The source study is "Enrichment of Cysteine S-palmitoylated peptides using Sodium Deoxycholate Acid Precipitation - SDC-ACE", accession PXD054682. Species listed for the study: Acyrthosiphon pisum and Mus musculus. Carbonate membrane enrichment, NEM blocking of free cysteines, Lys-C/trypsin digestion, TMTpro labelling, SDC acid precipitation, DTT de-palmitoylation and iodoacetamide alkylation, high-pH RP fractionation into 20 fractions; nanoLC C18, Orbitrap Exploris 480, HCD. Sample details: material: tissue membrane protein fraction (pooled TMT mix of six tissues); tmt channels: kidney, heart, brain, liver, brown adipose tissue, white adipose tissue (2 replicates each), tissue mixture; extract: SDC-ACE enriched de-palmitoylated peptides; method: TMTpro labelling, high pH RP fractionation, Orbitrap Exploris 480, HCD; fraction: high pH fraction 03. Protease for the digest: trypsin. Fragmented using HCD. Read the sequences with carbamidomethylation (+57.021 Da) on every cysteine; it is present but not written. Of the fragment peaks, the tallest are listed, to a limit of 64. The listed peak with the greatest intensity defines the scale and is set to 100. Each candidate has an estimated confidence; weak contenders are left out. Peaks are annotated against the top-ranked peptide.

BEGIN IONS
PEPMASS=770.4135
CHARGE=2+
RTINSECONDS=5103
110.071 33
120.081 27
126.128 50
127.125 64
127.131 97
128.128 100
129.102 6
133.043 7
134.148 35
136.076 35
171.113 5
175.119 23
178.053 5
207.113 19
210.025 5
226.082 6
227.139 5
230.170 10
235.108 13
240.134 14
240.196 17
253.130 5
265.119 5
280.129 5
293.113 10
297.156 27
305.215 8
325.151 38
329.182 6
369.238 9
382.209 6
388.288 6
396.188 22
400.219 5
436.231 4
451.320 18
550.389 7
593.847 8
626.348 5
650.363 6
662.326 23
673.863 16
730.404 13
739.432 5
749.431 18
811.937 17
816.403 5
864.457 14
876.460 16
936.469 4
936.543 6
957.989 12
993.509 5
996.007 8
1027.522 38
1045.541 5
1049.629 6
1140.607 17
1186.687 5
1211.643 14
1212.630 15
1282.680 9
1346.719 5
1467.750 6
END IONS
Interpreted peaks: 175.119 y1; 436.231 y3; 650.363 y5; 749.431 y6; 864.457 y7; 1027.522 y8; 1140.607 y9; 1211.643 y10; 1282.680 y11; 329.182 b4; 400.219 b5; 240.134 b3-H2O; 382.209 b5-H2O; 120.081 F immonium; 136.076 Y immonium
ID: GTVAAIYDVTLNFR
Probability: 99%
Modifications: none | Elemental formula: C70H110N18O21 | Theoretical neutral mass: 1538.8093 Da | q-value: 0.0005 | Protein: 1-acyl-sn-glycerol-3-phosphate acyltransferase gamma (Agpat3, Q9D517) | Precursor neutral mass: 1538.812 Da